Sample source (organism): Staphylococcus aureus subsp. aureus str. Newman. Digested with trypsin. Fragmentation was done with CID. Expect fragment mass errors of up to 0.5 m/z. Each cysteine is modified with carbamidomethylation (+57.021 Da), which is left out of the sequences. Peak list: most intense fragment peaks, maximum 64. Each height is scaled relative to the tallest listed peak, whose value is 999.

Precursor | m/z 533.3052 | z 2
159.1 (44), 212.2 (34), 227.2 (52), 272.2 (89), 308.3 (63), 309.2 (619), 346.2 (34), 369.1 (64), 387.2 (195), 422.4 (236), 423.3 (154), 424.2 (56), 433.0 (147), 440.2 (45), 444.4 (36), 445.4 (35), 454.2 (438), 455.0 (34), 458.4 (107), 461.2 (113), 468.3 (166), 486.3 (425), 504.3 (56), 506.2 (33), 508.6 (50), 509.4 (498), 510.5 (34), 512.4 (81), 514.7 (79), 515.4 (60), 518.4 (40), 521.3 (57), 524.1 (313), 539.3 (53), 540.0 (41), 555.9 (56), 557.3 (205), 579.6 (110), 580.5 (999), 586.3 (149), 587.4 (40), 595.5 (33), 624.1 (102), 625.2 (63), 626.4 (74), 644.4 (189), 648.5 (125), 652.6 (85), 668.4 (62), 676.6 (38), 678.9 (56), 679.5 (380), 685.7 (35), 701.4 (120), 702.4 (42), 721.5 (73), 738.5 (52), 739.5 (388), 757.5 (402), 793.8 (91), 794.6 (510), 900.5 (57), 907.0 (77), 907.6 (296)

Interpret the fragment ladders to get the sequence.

Neutral mass 1064.596 Da (precursor m/z 533.3052, 2+).

y ions read from the C-terminal end; the starting point is water plus a proton (19.018):
y? 212.2: +193.2 = an unassigned stretch
y? 309.2: +97.0 = P
y? 422.4: +113.2 = L/I
y? 509.4: +87.0 = S
y? 580.5: +71.1 = A
y? 679.5: +99.0 = V
y? 794.6: +115.1 = D
y? 907.6: +113.0 = L/I
Gap from the last y ion to MH+: 158.0 = a gap, perhaps A + S, or G + T

The b series goes from the N-terminus, and its starting value is a proton (1.007):
b2 159.1: +158.1 = a gap, perhaps A + S, or G + T
b3 272.2: +113.1 = L/I
b4 387.2: +115.0 = D
b5 486.3: +99.1 = V
b6 557.3: +71.0 = A
b7 644.4: +87.1 = S
b8 757.5: +113.1 = L/I
From the last b ion to the whole peptide (MH+ - H2O): 290.1 = an unassigned stretch

That gives {158.1}LDVASLP{193.2}; these steps do not settle the rest. I and L are not distinguished.

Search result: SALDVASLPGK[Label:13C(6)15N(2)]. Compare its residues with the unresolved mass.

- SA: calculated 158.069, observed 158.1
- GK[Label:13C(6)15N(2)]: calculated 193.131, observed 193.2
Total: 1064.596 Da calculated, 1064.596 Da from the precursor.

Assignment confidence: 99%
Peak assignments:
159.1,b2
212.2,y2
272.2,b3
309.2,y3
387.2,b4
422.4,y4
454.2,y9^2
458.4,a5
468.3,b5-18
486.3,b5
509.4,y5
510.5,y5+i
524.1,parent-18^2
539.3,b6-18
557.3,b6
580.5,y6
626.4,b7-18
644.4,b7
679.5,y7
739.5,b8-18
757.5,b8
794.6,y8
907.6,y9